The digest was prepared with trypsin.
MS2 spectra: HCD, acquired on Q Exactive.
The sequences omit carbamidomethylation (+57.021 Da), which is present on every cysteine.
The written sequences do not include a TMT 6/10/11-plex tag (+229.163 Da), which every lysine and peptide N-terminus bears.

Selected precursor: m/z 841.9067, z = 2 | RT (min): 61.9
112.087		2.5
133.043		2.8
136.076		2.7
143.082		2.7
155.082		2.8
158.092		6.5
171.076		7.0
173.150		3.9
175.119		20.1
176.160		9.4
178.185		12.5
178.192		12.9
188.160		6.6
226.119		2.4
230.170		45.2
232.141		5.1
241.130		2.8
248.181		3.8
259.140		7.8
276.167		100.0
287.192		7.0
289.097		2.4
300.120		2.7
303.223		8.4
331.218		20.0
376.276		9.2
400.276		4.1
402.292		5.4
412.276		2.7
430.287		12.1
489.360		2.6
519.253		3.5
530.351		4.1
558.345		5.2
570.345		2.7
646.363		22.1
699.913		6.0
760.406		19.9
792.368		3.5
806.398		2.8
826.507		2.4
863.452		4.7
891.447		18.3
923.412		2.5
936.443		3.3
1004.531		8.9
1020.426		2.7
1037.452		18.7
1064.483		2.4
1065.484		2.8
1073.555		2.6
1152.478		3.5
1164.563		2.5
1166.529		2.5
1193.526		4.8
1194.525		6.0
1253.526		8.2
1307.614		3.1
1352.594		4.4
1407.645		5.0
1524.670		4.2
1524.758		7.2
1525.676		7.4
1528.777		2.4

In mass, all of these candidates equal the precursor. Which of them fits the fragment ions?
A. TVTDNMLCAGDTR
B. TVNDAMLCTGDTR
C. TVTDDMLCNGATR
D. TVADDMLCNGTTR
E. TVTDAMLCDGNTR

Candidate A, TVTDNMLCAGDTR. Count of matched b and y ions: 17 for A, 7 for B, 10 for C, 7 for D and 10 for E.

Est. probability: 99%
Peak labels:
m/z 112.087: Imm-R-NH3
m/z 133.043: Imm-C(cam)
m/z 158.092: y1-NH3
m/z 175.119: y1
m/z 230.170: tag ion
m/z 259.140: y2-NH3
m/z 276.167: y2
m/z 289.097: internal CAG
m/z 303.223: a1
m/z 331.218: b1
m/z 402.292: a2
m/z 412.276: b2-H2O
m/z 430.287: b2
m/z 519.253: y5
m/z 646.363: b4
m/z 760.406: b5
m/z 792.368: y7
m/z 863.452: a6
m/z 891.447: b6
m/z 923.412: y8
m/z 1004.531: b7
m/z 1020.426: y9-NH3
m/z 1037.452: y9
m/z 1152.478: y10
m/z 1164.563: b8
m/z 1253.526: y11
m/z 1352.594: y12
m/z 1407.645: b11